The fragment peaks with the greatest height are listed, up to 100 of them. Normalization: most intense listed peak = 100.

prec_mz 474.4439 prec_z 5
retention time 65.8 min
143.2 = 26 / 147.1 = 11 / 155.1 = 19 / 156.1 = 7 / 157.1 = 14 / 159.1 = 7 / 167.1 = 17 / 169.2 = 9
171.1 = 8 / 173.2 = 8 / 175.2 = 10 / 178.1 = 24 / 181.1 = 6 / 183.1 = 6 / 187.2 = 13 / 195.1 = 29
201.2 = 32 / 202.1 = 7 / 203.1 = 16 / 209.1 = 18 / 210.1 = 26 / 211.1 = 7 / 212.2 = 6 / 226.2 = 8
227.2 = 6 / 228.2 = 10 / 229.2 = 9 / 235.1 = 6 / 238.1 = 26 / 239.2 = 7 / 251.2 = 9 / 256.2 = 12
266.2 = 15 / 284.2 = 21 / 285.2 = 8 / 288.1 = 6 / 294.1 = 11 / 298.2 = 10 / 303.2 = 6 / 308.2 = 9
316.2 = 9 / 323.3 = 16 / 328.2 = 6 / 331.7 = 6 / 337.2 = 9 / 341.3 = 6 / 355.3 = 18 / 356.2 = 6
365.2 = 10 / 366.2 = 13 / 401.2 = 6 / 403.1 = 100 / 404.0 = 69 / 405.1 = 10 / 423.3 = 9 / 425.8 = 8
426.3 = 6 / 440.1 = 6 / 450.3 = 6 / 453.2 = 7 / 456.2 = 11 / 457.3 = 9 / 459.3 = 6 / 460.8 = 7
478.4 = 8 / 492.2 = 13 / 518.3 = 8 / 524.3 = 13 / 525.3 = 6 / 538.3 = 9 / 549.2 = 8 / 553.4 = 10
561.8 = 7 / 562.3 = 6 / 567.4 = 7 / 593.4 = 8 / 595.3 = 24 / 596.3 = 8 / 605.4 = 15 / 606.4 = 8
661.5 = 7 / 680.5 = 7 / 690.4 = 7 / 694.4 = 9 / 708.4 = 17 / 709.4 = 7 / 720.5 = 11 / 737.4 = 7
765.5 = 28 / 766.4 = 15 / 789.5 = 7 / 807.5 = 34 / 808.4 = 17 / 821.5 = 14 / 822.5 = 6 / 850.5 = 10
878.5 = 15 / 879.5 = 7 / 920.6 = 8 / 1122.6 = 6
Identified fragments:
147.1 → y1
284.2 → y2
355.3 → y3
605.4 → y5
720.5 → y6
807.5 → y7
920.6 → y8
518.3 → y9(2+)
1122.6 → y10
171.1 → b2
228.2 → b3
365.2 → b4
183.1 → b4(2+)
478.4 → b5
593.4 → b6
765.5 → b7
878.5 → b8
567.4 → b11(2+)
266.2 → y2-18
789.5 → y7-18
143.2 → a2
450.3 → a5
850.5 → a8
337.2 → y3-18 or a4
356.2 → y3 13C
766.4 → b7 13C
808.4 → y7 13C
Rank 1: AVGHLDD[Carbamidomethyl]LPGTLSDLSDLHAHK (weak); alternatively AVGHLD[Carbamidomethyl]DLPGTLSDLSDLHAHK (very weak); alternatively [Carbamidomethyl]-AVGHLDDLPGTLSDLSDLHAHK (very weak)

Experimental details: Enzyme: trypsin. The experiment used HCD for fragmentation. Fragments were measured at unit resolution, so match them within 0.5 m/z.